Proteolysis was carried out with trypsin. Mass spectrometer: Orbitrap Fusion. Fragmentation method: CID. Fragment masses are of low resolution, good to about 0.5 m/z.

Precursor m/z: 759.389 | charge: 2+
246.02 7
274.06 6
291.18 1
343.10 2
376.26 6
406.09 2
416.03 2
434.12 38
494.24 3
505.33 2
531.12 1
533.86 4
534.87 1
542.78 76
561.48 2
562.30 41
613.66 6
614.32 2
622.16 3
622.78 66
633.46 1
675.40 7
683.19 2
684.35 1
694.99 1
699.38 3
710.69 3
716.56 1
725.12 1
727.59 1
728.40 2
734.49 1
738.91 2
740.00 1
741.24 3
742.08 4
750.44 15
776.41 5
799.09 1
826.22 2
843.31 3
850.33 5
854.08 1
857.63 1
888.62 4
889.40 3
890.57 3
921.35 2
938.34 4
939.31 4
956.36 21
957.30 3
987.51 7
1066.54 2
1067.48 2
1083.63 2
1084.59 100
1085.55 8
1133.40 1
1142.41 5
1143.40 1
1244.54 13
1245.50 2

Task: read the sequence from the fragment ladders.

In neutral form, the 2+ precursor at m/z 759.389 has a mass of 1516.763 Da.

We read the y series from the C-terminus, starting from water plus a proton (19.018):
y1 376.26: +357.24 = K(+229.16)
y2 505.33: +129.07 = E
y3 562.30: +56.97 = G
y4 675.40: +113.10 = L/I
y5 776.41: +101.01 = T
y7 987.51: +211.10 = a gap, perhaps N + P
y8 1084.59: +97.08 = P
y9 1244.54: +159.95 = C(+57.02)
How far from the last y ion to MH+? 273.23 = a gap, perhaps C(+57.02) + L/I, or S + W

The b ions, taken from the N-terminus, build up from a proton (1.007):
b2 274.06: +273.05 = a gap, perhaps C(+57.02) + L/I, or S + W
b3 434.12: +160.06 = C(+57.02)
b? 843.31: +409.19 = a gap, left open
b? 956.36: +113.05 = L/I
b? 1142.41: +186.05 = a gap, perhaps W, or A + D, or E + G, or S + V
MH+ minus water minus the last b ion: 357.35 = K(+229.16)

So far the sequence reads [273.05]C(cam)P[211.10]TLGEK(tmt), with masses in place of the unread parts. Each L may be isoleucine.

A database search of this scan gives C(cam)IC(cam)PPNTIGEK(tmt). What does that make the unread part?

The gap of 273.05 is C(cam)I, calculated 273.115.
The gap of 211.10 is PN, calculated 211.096.
Calculated mass 1516.758 Da; observed 1516.763 Da.

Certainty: very high, 99%
Identified fragments: y1+ 376.26 | y2+ 505.33 | y3+ 562.30 | y4+ 675.40 | y5+ 776.41 | y7+ 987.51 | y7++ 494.24 | y8+ 1084.59 | y8++ 542.78 | y9+ 1244.54 | y9++ 622.78 | b2+ 274.06 | b3+ 434.12 | b7+ 843.31 | b8+ 956.36 | b10+ 1142.41 | y8-H2O+ 1066.54 | b8-H2O+ 938.34 | b8-NH3+ 939.31 | a2+ 246.02 | a3+ 406.09 | parent-H2O++ 750.44 | b8+ isotope 957.30 | y8+ isotope 1085.55 | b10+ isotope 1143.40 | y9+ isotope 1245.50